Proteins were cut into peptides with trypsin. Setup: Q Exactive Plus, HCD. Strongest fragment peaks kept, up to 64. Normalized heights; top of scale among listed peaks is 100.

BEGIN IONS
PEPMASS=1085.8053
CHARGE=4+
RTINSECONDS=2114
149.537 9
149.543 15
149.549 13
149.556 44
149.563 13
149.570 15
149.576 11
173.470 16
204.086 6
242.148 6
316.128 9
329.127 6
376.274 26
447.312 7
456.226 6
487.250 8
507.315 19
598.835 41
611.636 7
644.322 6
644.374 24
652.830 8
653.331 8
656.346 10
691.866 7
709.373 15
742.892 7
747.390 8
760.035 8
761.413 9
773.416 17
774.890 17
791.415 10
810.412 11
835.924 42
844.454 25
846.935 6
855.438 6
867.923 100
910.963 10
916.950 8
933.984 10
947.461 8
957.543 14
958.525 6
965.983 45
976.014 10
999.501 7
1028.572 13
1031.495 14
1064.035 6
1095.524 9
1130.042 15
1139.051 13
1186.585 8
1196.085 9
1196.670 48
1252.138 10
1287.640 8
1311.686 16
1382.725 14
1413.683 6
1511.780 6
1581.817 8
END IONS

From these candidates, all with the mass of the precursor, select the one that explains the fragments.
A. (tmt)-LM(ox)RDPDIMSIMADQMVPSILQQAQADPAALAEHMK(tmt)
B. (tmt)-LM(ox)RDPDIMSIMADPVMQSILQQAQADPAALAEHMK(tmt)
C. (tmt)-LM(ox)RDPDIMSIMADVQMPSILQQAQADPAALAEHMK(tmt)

Answer: B
Number of matched b and y ions: 27 for A, 29 for B and 27 for C.

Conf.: almost certain
Peaks accounted for: y1 = 376.27, y2 = 507.32, y3 = 644.37, y4 = 773.42, y5 = 844.45, y6 = 957.54, y7 = 1028.57, y9 = 1196.67, y9++ = 598.84, y10 = 1311.69, y10++ = 656.35, y11 = 1382.73, y11++ = 691.87, y13 = 1581.82, y13++ = 791.42, y14++ = 855.44, y16++ = 976.01, b4 = 761.41, b6++ = 487.25, b9++ = 652.83, b10++ = 709.37, b11++ = 774.89, b12++ = 810.41, b13++ = 867.92, b15++ = 965.98, b16++ = 1031.50, b17++ = 1095.52, b18++ = 1139.05, b20++ = 1252.14, y12-NH3++ = 747.39, y14-NH3++ = 846.94, y15-NH3++ = 910.96, b9-NH3 = 1287.64, b9-NH3++ = 644.32, b18-H2O++ = 1130.04, b19-H2O++ = 1186.59, internal LQ = 242.15, internal PVMQ = 456.23, b9++ M+1 = 653.33